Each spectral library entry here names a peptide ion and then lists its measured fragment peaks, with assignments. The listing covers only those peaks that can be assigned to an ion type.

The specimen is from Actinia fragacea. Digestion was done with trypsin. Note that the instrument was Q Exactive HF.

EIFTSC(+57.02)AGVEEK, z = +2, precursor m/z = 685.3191
101.07 / 14 = internal-AG-CO
102.06 / 5 = a1
120.08 / 68 = Imm-F
129.07 / 10 = internal-AG
129.10 / 21 = y1-H2O
130.09 / 9 = y1-NH3
133.04 / 7 = Imm-C(cam)
147.11 / 16 = y1
215.14 / 100 = a2
221.13 / 16 = internal-FT-CO
225.12 / 7 = b2-H2O
228.13 / 6 = internal-AGV
231.11 / 8 = internal-FT-H2O
243.13 / 40 = b2
249.12 / 10 = internal-FT
258.14 / 6 = y2-H2O
276.15 / 9 = y2
372.19 / 6 = b3-H2O
387.19 / 14 = y3-H2O
390.20 / 3 = b3
396.68 / 5 = y7++
405.20 / 11 = y3
473.24 / 8 = b4-H2O
504.27 / 6 = y4
555.25 / 4 = y10-H2O++
560.27 / 5 = b5-H2O
561.29 / 20 = y5
632.32 / 23 = y6
792.35 / 27 = y7
879.38 / 59 = y8
980.43 / 46 = y9
1109.49 / 7 = y10-H2O
1127.50 / 45 = y10
Confidence: very strong

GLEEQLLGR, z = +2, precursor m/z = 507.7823
101.07 / 9 = Imm-Q
102.05 / 16 = Imm-E
112.09 / 3 = Imm-R-NH3
143.12 / 100 = a2
158.09 / 3 = y1-NH3
171.11 / 45 = b2
175.12 / 17 = y1
215.11 / 3 = y2-NH3
215.14 / 8 = internal-LE-CO
231.10 / 4 = internal-EE-CO
232.14 / 35 = y2
241.08 / 8 = internal-EE-H2O
242.15 / 5 = internal-QL
243.13 / 6 = internal-LE
258.11 / 3 = internal-EQ
259.09 / 6 = internal-EE
300.15 / 7 = b3
345.22 / 29 = y3
369.14 / 17 = internal-EEQ-H2O
387.15 / 3 = internal-EEQ
458.31 / 30 = y4
569.34 / 7 = y5-NH3
586.36 / 37 = y5
697.40 / 6 = y6-H2O
715.41 / 43 = y6
826.44 / 11 = y7-H2O
844.45 / 56 = y7
Confidence: very strong

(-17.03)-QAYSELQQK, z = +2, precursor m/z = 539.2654
101.07 / 10 = Imm-Q
102.05 / 6 = Imm-E
129.10 / 23 = y1-H2O
130.09 / 13 = y1-NH3
136.08 / 100 = Imm-Y
147.11 / 15 = y1
155.08 / 6 = a2
183.08 / 5 = b2
257.16 / 8 = y2-H2O
258.14 / 15 = y2-NH3
275.17 / 14 = y2
312.15 / 3 = internal-SEL-H2O
318.14 / 7 = a3
330.16 / 3 = internal-SEL
346.14 / 6 = b3
385.22 / 7 = y3-H2O
386.20 / 12 = y3-NH3
403.23 / 6 = y3
405.17 / 3 = a4
415.16 / 10 = b4-H2O
433.17 / 5 = b4
499.28 / 4 = y4-NH3
516.31 / 25 = y4
544.20 / 8 = b5-H2O
627.34 / 4 = y5-H2O
645.35 / 15 = y5
714.37 / 4 = y6-H2O
715.36 / 5 = y6-NH3
732.38 / 33 = y6
895.44 / 3 = y7
Confidence: very strong

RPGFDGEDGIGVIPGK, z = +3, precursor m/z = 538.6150
102.05 / 16 = Imm-E
120.08 / 52 = Imm-F
129.10 / 31 = y1-H2O
130.09 / 11 = y1-NH3
147.11 / 25 = y1
186.12 / 5 = y2-H2O
204.13 / 18 = y2
228.13 / 5 = internal-GIG
254.16 / 6 = b2
270.18 / 5 = internal-IGV
301.19 / 100 = y3
302.10 / 5 = internal-DGE
307.14 / 4 = b6-NH3++
414.27 / 10 = y4
458.25 / 5 = b4
466.20 / 5 = b9++
570.36 / 30 = y6
573.27 / 13 = b5
630.30 / 11 = b6
759.34 / 7 = b7
874.36 / 12 = b8
913.37 / 5 = b9-H2O
931.38 / 46 = b9
1101.49 / 8 = b11
Confidence: very strong

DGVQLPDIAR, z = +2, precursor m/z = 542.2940
101.07 / 19 = Imm-Q
145.06 / 4 = a2
158.09 / 5 = y1-NH3
173.05 / 12 = b2
175.12 / 22 = y1
244.13 / 15 = a3
246.16 / 4 = y2
254.11 / 5 = b3-H2O
272.12 / 19 = b3
285.15 / 5 = internal-GVQ
286.16 / 9 = y5++
326.17 / 5 = internal-LPD
359.24 / 29 = y3
400.18 / 9 = b4
457.24 / 4 = y4-NH3
474.26 / 6 = y4
554.29 / 5 = y5-NH3
571.32 / 100 = y5
684.40 / 38 = y6
794.45 / 7 = y7-H2O
795.43 / 17 = y7-NH3
812.46 / 41 = y7
Confidence: very strong